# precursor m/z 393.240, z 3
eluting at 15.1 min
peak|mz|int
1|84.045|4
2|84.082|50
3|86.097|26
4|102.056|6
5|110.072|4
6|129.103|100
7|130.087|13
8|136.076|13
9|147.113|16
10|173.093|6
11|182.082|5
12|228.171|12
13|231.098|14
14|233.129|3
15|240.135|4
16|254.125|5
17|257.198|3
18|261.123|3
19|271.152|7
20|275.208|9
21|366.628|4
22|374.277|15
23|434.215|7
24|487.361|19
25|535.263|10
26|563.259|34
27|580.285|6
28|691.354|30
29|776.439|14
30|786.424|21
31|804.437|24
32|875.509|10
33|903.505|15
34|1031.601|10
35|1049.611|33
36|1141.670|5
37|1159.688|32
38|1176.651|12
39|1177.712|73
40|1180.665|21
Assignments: y(1)-H2O = 129.10, precursor = 1177.71, imm(K-NH3) = 84.08, b(4) = 563.26, b(5) = 691.35, imm(L/I) = 86.10, b(6) = 804.44, b(6)-H2O = 786.42, y(4) = 487.36, y(1) = 147.11, b(7) = 903.51, y(3) = 374.28, a(6) = 776.44, y(1)-NH3 = 130.09, imm(Y) = 136.08, b(8) = 1031.60, a(7) = 875.51, a(4) = 535.26, y(2) = 275.21, b(3) = 434.22, b(2) = 271.15, imm(E) = 102.06, b(2)-NH3 = 254.13, imm(E-H2O) = 84.05, y(2)-H2O = 257.20
Candidate: NRYEKIVKK
ID confidence: very strong, 99%
Could also be: n/a
Mods: none
Molecular formula: C53H92N16O14
Bond coverage: 7 of 8
Organism: Homo sapiens

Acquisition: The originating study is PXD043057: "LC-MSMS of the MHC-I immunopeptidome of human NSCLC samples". This one is from Homo sapiens. Recorded for this sample: material: lung tumor tissue; clinical group: non-small cell lung carcinoma; extract: MHC class I immunoprecipitation (W6/32), eluted peptides. The experiment did not involve protease digestion of the sample. Acquisition instrument: orbitrap.